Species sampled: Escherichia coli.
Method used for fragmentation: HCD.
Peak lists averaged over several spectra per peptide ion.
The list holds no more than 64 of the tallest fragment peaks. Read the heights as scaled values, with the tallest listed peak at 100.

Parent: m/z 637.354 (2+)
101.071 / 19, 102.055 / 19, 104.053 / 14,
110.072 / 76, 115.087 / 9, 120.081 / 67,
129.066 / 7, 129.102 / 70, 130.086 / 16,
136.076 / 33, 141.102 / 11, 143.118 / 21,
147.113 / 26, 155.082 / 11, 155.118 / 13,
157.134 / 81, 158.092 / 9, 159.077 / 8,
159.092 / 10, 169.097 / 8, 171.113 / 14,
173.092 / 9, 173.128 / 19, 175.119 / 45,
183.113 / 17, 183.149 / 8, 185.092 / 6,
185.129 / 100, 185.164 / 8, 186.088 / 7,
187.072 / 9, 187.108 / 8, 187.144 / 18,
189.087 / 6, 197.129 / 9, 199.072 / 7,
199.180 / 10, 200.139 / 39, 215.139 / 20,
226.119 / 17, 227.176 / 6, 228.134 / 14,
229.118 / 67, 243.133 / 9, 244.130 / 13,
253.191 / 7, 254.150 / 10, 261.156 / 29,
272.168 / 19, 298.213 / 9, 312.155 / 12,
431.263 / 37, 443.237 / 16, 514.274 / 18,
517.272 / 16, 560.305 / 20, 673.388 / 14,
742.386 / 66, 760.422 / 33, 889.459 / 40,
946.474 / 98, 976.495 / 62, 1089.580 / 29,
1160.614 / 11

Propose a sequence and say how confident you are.
  LALSESLEGLNK	firm

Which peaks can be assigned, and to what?
147.11 -> y1 +K | 261.16 -> y2 +N | 431.26 -> y4 +GL | 560.31 -> y5 +E | 673.39 -> y6 +L | 760.42 -> y7 +S | 889.46 -> y8 +E | 976.50 -> y9 +S | 1089.58 -> y10 +L | 1160.61 -> y11 +A | 185.13 -> b2 +LA | 298.21 -> b3 +L | 129.10 -> y1-18 | 130.09 -> y1-17 | 244.13 -> y2-17 | 157.13 -> a2 | 102.06 -> imm E